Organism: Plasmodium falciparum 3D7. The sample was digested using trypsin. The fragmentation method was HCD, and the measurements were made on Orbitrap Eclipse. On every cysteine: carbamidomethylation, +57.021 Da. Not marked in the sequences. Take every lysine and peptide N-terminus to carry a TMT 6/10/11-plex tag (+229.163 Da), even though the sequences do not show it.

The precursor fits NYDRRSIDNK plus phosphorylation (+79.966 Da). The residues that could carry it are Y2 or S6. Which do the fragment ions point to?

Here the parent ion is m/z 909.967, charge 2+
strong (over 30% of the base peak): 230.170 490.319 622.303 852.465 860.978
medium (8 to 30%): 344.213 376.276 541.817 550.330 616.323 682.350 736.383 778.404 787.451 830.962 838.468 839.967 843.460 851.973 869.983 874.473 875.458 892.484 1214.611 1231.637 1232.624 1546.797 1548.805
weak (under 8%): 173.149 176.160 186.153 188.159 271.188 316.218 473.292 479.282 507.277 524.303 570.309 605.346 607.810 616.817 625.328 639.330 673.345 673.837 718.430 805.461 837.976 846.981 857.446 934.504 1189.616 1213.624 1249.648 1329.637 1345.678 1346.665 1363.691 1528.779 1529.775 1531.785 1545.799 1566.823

Assigned site S6: NYDRRS[Phospho]IDNK. ion(s): b2 at 507.277, b3 at 622.303 and b4 at 778.404 | fits: S6 | does not fit: Y2.

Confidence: high
Fragment assignments: {"230.170": "cleaved tag", "316.218": "a1", "344.213": "b1", "376.276": "y1", "473.292": "y2-17", "479.282": "a2", "490.319": "y2", "507.277": "b2", "550.330": "y7-98(2+)", "605.346": "y3", "616.323": "b8-98(2+)", "622.303": "b3", "673.345": "b9-98(2+)", "718.430": "y4", "778.404": "b4", "787.451": "y5-98", "860.978": "parent-98(2+)", "934.504": "b5", "1231.637": "b8-98", "1345.678": "b9-98"}